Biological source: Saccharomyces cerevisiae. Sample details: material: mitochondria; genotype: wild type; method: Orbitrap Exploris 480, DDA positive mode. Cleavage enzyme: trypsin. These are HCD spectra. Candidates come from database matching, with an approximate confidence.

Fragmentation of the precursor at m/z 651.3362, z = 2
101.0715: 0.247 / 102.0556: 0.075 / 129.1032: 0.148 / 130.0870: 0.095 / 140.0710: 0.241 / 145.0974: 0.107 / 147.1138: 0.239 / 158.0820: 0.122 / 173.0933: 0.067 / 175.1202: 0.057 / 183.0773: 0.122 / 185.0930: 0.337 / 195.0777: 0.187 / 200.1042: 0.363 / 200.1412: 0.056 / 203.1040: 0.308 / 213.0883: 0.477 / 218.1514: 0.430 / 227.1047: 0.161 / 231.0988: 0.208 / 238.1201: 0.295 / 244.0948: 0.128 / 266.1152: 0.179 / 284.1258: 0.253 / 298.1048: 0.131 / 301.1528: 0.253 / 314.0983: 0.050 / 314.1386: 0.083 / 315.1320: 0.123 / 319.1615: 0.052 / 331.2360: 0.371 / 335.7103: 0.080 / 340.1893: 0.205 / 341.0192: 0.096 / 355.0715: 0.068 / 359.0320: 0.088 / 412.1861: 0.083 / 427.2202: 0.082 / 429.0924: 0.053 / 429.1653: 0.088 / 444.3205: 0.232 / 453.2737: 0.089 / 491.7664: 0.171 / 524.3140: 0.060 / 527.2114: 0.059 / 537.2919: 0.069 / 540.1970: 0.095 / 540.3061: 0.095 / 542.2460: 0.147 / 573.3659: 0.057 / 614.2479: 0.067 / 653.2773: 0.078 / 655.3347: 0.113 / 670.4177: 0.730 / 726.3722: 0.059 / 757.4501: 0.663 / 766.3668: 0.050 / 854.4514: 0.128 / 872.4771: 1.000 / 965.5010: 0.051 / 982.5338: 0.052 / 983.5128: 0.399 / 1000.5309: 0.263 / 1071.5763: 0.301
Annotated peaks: 101.0715 is imm Q, 102.0556 is a1, 129.1032 is y1-H2O, 130.0870 is y1-NH3, 145.0974 is int(TA-CO), 147.1138 is y1, 173.0933 is int(TA), 185.0930 is int(SP), 200.1042 is int(AQ), 200.1412 is y2-H2O, 203.1040 is a2, 213.0883 is b2-H2O, 218.1514 is y2, 227.1047 is int(PE), 231.0988 is b2, 244.0948 is int(QD), 284.1258 is b3-H2O, 301.1528 is int(TAQ), 314.1386 is int(SPE), 315.1320 is int(AQD), 331.2360 is y3, 335.7103 is y6++, 340.1893 is int(PEL), 412.1861 is b4-H2O, 427.2202 is int(SPEL), 429.1653 is int(DSPE), 444.3205 is y4, 453.2737 is int(PELL), 491.7664 is y9-H2O++, 524.3140 is int(PELLA), 527.2114 is b5-H2O, 573.3659 is y5, 614.2479 is b6-H2O, 670.4177 is y6, 757.4501 is y7, 872.4771 is y8, 982.5338 is y9-H2O, 983.5128 is y9-NH3, 1000.5309 is y9, 1071.5763 is y10
Best match: ETAQDSPELLAK (secure)
Mods: none; Calculated monoisotopic mass: 1300.6511 Da; Precursor mass error: +5.2 ppm; Explained intensity: 78%; Bonds covered: 10 of 11; Source protein: Protein CBP3, mitochondrial (CBP3, P21560); Protein positions: 39-50; Protein's organism: Saccharomyces cerevisiae; Measured neutral mass: 1300.658 Da; Order not fixed by the main ion series: E1-T2